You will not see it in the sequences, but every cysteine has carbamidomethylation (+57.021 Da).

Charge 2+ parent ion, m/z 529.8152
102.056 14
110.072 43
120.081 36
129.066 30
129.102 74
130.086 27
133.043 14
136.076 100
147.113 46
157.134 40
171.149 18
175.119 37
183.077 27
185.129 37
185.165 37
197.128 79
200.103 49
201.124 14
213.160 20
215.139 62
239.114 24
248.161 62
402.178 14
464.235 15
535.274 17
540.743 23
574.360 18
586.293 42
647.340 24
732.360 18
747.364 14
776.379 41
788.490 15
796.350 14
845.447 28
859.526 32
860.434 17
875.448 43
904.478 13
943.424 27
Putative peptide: AQATISVLQK, probability 85%
Mods: none
Monoisotopic mass: 1057.6132 Da
Error: +2.5 ppm
Share of listed intensity explained: 22%
Backbone bonds with an ion: 4 of 9
Order taken from the database: A1-Q2, T4-I5, S6-Q9
Labelled peaks:
129.102,y1-H2O
130.086,y1-NH3
147.113,y1
183.077,b2-NH3
200.103,b2
574.360,y5
788.490,y7
859.526,y8

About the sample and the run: The material is from Homo sapiens. The sample: material: brain tissue; clinical group: idiopathic Parkinson's disease. The peptides come from proteins digested with trypsin. Instrument: Q Exactive HF, HCD.